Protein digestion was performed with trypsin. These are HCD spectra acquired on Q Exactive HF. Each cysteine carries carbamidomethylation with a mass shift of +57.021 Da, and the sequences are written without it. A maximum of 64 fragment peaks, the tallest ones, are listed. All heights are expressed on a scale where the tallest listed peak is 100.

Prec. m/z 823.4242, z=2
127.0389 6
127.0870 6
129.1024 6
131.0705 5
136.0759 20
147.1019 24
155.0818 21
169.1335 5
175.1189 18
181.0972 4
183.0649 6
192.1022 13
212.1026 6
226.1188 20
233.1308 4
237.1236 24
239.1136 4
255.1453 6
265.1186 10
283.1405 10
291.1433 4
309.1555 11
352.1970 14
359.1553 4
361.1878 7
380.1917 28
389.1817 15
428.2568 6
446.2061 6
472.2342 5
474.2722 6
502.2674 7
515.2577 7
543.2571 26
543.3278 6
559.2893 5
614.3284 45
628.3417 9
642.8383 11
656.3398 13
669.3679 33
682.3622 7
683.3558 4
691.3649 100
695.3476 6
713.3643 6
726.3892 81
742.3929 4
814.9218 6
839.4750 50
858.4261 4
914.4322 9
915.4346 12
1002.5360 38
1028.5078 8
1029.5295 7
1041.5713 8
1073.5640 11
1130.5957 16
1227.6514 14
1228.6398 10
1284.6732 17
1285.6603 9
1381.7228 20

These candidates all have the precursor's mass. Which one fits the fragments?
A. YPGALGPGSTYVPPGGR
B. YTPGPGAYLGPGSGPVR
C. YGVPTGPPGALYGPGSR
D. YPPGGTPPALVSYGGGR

B, which is YTPGPGAYLGPGSGPVR. b and y ions matched in the spectrum: 6 for A, 14 for B, 2 for C and 3 for D.

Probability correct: 99%
Annotated peaks:
y1: 175.1189
y4: 428.2568
y7: 669.3679
y8: 726.3892
y9: 839.4750
y10: 1002.5360
y12: 1130.5957
y13: 1227.6514
y13^2: 614.3284
y14: 1284.6732
y14^2: 642.8383
y15: 1381.7228
y15^2: 691.3649
b2: 265.1186
y15-H2O^2: 682.3622
a2: 237.1236
int PG-CO: 127.0870
int PG: 155.0818
int GPG: 212.1026
int PGA: 226.1188
int GPGA: 283.1405
int PGPG: 309.1555
int PGPGA: 380.1917
int PGAY: 389.1817
int PGAYL: 502.2674
int PGPGAY: 543.2571
int PGAYLG: 559.2893
immonium Y: 136.0759